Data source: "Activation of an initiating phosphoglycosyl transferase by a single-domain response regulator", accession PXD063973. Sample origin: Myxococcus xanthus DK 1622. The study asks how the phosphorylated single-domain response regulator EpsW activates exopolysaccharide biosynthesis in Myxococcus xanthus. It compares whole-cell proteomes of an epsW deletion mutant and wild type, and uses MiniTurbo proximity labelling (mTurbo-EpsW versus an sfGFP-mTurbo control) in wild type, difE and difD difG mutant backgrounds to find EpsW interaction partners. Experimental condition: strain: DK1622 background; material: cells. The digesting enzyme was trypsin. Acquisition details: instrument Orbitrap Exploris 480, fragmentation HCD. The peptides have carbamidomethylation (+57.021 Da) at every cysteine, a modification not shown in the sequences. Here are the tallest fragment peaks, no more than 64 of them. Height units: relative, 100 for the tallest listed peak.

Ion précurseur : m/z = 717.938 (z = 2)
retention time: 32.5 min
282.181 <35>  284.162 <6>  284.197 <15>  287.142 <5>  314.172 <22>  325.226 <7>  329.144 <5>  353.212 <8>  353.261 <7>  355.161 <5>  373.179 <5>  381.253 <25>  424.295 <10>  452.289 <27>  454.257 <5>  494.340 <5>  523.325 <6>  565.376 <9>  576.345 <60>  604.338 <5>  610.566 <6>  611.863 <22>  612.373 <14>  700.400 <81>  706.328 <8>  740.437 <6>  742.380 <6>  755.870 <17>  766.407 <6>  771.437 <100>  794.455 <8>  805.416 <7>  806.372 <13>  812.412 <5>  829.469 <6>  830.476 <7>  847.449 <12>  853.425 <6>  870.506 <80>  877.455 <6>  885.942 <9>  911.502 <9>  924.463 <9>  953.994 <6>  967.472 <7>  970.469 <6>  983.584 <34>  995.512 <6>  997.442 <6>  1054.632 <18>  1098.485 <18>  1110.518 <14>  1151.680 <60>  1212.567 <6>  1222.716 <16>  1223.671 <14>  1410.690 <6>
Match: LVAPALVAPEVLSR (firm)
Modifications: none; Calculated monoisotopic mass: 1433.8606 Da; Share of listed intensity explained: 64%; From protein: Serine aminopeptidase S33 domain-containing protein (MXAN_3284, Q1D790); Position in protein: 134-147; Species: Myxococcus xanthus; Cleavage: one end was not made by the enzyme
Peak annotations:
700.400 → y6
771.437 → y7
870.506 → y8
983.584 → y9
1054.632 → y10
1151.680 → y11
576.345 → y11^2
1222.716 → y12
611.863 → y12^2
284.197 → b3
381.253 → b4
452.289 → b5
565.376 → b6
424.295 → a5
282.181 → PAL internal